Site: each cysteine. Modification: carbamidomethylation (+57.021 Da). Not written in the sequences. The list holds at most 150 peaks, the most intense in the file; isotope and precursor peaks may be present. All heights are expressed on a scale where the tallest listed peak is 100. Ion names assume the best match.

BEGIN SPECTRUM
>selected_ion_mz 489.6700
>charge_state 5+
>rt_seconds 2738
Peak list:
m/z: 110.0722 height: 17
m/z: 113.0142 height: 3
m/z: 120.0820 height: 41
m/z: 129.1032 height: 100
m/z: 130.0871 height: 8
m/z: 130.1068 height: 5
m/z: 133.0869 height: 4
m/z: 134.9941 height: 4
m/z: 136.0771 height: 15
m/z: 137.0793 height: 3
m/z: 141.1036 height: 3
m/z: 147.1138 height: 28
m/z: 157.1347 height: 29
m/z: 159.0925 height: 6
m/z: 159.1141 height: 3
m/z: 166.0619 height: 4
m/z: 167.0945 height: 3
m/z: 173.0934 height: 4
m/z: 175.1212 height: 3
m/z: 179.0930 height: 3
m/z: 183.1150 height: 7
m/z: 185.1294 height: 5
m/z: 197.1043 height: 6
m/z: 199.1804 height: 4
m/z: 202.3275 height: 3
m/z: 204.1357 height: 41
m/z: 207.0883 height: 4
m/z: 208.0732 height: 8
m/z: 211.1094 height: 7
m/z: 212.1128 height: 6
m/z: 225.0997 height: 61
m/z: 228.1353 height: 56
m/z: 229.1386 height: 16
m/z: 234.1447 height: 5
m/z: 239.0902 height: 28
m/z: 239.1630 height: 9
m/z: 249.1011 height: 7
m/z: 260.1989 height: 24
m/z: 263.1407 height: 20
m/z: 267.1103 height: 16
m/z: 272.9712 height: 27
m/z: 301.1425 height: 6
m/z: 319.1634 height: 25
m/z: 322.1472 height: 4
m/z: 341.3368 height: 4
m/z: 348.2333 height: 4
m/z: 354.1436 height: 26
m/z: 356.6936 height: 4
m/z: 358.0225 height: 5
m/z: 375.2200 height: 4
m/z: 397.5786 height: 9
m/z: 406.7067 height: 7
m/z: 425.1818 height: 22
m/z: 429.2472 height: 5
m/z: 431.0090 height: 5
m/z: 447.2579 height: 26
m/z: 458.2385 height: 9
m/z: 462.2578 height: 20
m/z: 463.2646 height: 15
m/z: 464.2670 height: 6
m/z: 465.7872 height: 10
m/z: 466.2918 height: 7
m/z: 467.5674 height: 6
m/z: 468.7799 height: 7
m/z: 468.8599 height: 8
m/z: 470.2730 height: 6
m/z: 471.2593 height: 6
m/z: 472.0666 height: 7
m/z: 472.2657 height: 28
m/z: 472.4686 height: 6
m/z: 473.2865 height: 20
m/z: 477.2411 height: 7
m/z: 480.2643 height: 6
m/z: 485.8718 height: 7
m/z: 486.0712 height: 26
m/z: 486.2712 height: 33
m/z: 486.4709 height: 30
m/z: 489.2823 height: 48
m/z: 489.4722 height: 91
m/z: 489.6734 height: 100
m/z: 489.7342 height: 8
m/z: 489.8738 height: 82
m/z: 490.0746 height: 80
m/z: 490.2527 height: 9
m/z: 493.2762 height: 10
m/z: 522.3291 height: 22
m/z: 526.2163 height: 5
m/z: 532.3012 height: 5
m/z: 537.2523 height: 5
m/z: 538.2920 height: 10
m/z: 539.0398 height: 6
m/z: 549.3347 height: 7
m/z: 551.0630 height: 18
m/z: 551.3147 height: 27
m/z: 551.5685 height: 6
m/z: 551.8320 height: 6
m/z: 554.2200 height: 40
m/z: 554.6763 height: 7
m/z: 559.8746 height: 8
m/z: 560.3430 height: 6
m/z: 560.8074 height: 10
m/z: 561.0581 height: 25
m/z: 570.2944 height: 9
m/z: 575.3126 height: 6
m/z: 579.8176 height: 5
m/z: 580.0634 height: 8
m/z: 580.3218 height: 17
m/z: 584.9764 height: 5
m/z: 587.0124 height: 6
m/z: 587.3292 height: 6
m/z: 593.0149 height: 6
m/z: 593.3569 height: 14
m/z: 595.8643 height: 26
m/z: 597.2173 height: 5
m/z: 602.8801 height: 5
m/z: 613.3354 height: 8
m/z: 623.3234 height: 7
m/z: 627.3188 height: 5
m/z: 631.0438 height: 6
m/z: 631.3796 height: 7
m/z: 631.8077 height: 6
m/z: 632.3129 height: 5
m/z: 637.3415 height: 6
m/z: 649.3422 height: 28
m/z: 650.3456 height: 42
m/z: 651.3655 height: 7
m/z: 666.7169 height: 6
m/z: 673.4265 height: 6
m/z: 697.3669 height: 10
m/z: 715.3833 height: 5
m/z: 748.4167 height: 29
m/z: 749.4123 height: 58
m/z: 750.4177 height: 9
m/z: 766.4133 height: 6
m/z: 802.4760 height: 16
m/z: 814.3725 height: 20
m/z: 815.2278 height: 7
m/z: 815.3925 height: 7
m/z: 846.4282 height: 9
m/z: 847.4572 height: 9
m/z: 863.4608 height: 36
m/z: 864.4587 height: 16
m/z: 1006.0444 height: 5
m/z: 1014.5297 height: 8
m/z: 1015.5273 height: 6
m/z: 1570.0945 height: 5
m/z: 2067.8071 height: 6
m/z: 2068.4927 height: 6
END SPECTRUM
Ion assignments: y1 +K (147.1138) | y2 +G (204.1357) | y3 +D (319.1634) | y4 +K (447.2579) | y5 +I (560.3430) | y6 +L (673.4265) | y7 +E (802.4760) | y8 2+ +K (465.7872) | y9 2+ +I (522.3291) | y10 2+ +F (595.8643) | y10 3+ (397.5786) | y16 3+ (631.0438) | y20 5+ (472.2657) | b2 +SH (225.0997) | b3 +E (354.1436) | b4 +A (425.1818) | b5 +E (554.2200) | y1-H2O (129.1032) | y1-NH3 (130.0871) | y4-H2O (429.2472) | b2-H2O (207.0883) | a2 (197.1043) | parent-H2O 5+ (486.0712) | parent 5+ (489.6734) | immonium H (110.0722) | immonium F (120.0820) | y1-H2O isotope (130.1068) | y8 2+ isotope (466.2918) | y20 5+ isotope (472.4686) | parent-H2O 5+ isotope (486.2712) | parent-H2O 5+ 2nd isotope (486.4709) | parent 5+ isotope (489.8738) | parent 5+ 2nd isotope (490.0746) | y16 3+ isotope (631.3796)
Best candidate: SHEAELDKTN[Deamidated]KFIKELIKDGK
Est. probability: 0.98
Elemental formula: C108H178N28O36; Theoretical neutral mass: 2443.2959 Da; Taxon: Homo sapiens; Observed mass: 2443.314 Da; Residues whose order the peaks leave open: L6-K11

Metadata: Sample from Homo sapiens. For digestion, trypsin was used. Dissociation method: HCD.